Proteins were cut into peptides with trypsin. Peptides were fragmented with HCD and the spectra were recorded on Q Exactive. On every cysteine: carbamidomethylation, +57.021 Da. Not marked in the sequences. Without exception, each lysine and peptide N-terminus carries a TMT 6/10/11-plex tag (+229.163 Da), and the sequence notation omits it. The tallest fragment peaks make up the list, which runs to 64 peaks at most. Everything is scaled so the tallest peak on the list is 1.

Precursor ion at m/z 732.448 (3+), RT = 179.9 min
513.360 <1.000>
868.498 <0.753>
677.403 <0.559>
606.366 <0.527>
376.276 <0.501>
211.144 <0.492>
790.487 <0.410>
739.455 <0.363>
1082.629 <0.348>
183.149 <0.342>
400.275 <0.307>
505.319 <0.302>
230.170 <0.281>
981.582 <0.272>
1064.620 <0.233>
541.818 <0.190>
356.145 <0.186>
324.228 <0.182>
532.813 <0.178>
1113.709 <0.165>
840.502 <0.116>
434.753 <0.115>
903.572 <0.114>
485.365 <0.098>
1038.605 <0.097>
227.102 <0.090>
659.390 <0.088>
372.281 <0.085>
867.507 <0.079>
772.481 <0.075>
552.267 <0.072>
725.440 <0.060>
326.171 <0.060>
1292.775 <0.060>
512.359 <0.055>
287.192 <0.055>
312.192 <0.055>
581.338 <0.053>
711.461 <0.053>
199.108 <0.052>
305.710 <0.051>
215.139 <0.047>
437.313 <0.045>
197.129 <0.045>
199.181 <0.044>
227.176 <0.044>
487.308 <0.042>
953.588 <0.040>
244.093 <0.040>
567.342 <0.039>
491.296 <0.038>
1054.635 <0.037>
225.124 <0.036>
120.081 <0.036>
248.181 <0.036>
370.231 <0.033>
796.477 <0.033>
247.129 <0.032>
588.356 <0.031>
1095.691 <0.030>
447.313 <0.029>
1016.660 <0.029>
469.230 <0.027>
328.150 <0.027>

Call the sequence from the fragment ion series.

Precursor m/z 732.448, charge 3+, neutral mass 2194.322 Da.

We read the y series from the C-terminus, starting from water plus a proton (19.018):
y1 376.276: +357.258 = K(+229.16)
y2 505.319: +129.043 = maybe E
y3 606.366: +101.047 = T
y4 677.403: +71.037 = A
y5 790.487: +113.084 = L/I
y6 903.572: +113.085 = L/I
y7 1016.660: +113.088 = L/I
y8 1113.709: +97.049 = P
End of the y ladder to MH+: 1081.62 = a gap, left open

The b ions, taken from the N-terminus, build up from a proton (1.007):
b1 287.192: +286.185 = G with the terminal +229.16
b2 400.275: +113.083 = L/I
b3 513.360: +113.085 = L/I
b5 739.455: +226.095 = tentatively E + P, order unknown
b6 868.498: +129.043 = E
b7 981.582: +113.084 = L/I
b8 1082.629: +101.047 = T
b10 1292.775: +210.146 = tentatively L/I + P, order unknown

The steps fix GLL<226.095>ELTPLLLAT<129.043>K, where a mass stands for residues that they leave open. Read L as L or I.

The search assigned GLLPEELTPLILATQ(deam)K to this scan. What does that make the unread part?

PE accounts for the 226.095 gap (calc. 226.095).
Q(deam) accounts for the 129.043 gap (calc. 129.043).
Calculated mass 2194.323 Da; observed 2194.322 Da.

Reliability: 0.99
Explained peaks:
int. LP-CO	183.149
int. LT-H2O	197.129
int. TP	199.108
int. LL-CO	199.181
int. LP	211.144
int. LT	215.139
int. PE	227.102
int. LL	227.176
cleaved tag	230.170
b1	287.192
int. LTP	312.192
int. LLP	324.228
int. PEE	356.145
a2	372.281
y1	376.276
b2	400.275
int. PLIL	437.313
int. LPEE	469.230
a3	485.365
y2-H2O	487.308
y2	505.319
b3	513.360
y3-H2O	588.356
y3	606.366
y4-H2O	659.390
y4	677.403
a5	711.461
b5	739.455
y5-H2O	772.481
y5	790.487
a6	840.502
b6	868.498
y6	903.572
a7	953.588
b7	981.582
y7	1016.660
a8	1054.635
b8-H2O	1064.620
b8	1082.629
y8-H2O	1095.691
y8	1113.709
b10	1292.775